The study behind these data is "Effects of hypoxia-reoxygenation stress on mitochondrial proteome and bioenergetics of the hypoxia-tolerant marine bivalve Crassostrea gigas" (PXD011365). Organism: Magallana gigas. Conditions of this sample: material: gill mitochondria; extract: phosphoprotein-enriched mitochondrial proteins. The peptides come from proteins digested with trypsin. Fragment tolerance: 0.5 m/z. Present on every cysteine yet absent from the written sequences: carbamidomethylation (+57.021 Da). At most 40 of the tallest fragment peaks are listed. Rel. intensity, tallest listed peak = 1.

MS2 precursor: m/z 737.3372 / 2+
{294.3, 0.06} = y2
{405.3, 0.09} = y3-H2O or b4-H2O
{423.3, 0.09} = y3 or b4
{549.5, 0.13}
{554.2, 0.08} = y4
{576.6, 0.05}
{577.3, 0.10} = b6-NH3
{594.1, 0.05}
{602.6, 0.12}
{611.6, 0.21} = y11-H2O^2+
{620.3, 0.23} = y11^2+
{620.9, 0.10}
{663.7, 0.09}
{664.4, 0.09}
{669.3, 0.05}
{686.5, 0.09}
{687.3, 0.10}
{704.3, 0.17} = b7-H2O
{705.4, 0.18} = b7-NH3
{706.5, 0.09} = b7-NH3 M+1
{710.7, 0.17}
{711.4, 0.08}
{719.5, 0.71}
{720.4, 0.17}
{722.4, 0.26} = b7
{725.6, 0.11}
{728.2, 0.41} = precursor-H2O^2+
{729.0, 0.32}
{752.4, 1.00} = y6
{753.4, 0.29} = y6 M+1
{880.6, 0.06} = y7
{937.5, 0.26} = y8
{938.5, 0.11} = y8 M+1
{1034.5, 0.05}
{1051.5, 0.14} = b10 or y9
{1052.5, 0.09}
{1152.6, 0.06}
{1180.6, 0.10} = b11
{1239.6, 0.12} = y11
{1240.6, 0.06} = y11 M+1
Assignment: SFSTNGQPTMEFK
Assignment confidence: firm
Mods: none
Chemical formula: C64H96N16O22S
Precursor mass error: -0.5 ppm
Explained intensity: 61%
Bonds covered: 6 of 12
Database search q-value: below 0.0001
Measured neutral mass: 1472.660 Da
Order not shown by the fragments: S1-F2, S3-N5, P8-T9, M10-E11, F12-K13